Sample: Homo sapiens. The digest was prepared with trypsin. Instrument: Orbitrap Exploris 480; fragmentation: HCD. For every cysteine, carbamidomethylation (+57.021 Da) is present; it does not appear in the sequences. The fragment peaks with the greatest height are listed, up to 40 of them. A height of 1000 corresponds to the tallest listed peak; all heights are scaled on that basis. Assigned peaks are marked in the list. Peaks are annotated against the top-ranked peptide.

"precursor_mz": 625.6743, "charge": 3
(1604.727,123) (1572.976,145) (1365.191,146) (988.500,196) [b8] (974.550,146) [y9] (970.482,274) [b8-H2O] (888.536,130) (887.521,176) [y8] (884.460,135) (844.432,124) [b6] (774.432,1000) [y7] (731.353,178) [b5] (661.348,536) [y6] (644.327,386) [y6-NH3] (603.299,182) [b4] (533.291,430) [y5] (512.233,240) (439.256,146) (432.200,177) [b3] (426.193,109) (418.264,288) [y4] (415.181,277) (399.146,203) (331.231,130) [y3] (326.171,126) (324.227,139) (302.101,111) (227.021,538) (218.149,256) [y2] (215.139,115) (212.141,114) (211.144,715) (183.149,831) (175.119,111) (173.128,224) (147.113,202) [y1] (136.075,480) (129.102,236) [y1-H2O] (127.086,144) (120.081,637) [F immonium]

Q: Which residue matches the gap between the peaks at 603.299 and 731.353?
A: They sit 128.054 apart, and that matches glutamine (Q) (residue mass 128.059).

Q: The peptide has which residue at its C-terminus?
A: Lysine, symbol K.

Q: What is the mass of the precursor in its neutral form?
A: 1874.001 Da, from (m/z − 1.00728) × 3.

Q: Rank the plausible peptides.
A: FFHK[+43.0058]QLGSILQDSLAK (90%)

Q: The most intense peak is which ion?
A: m/z: 774.432 | Ion: y7 | Description: the last 7 residues (LQDSLAK), charge 1+